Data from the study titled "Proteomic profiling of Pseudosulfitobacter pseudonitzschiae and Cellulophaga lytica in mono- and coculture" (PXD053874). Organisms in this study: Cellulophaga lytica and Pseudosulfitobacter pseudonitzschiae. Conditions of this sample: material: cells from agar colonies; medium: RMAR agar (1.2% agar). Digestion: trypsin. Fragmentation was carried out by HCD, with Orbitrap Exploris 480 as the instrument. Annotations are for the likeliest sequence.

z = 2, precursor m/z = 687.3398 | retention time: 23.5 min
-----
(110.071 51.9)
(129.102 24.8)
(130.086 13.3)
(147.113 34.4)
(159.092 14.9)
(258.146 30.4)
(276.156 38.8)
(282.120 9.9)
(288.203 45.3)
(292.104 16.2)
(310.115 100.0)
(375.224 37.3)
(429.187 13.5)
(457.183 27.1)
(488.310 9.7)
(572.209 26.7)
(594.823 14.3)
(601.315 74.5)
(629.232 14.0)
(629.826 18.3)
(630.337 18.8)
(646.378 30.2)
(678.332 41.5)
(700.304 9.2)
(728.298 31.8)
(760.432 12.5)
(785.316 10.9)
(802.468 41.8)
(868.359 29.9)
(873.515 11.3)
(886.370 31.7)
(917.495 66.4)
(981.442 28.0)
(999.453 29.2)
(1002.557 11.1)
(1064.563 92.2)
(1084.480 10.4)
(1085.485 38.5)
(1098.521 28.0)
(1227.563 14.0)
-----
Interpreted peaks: 147.113: y1; 276.156: y2; 375.224: y3; 488.310: y4; 646.378: y6; 802.468: y8; 917.495: y9; 1064.563: y10; 601.315: y11++; 629.826: y12++; 310.115: b3; 457.183: b4; 572.209: b5; 629.232: b6; 728.298: b7; 785.316: b8; 886.370: b9; 999.453: b10; 1098.521: b11; 1227.563: b12; 129.102: y1-H2O; 130.086: y1-NH3; 258.146: y2-H2O; 292.104: b3-H2O; 868.359: b9-H2O; 981.442: b10-H2O; 282.120: a3; 429.187: a4; 700.304: a7; 678.332: precursor-H2O++; 110.071: immonium H
Peptide call: DGHFDGVGTIVEK [99%]
Modified residues: none
Theoretical neutral mass: 1372.6623 Da
Mass error: +2.0 ppm
Share of listed intensity explained: 85%
Backbone bonds with an ion: 12 of 12
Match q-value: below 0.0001
Protein's organism: Cellulophaga lytica
Precursor neutral mass: 1372.665 Da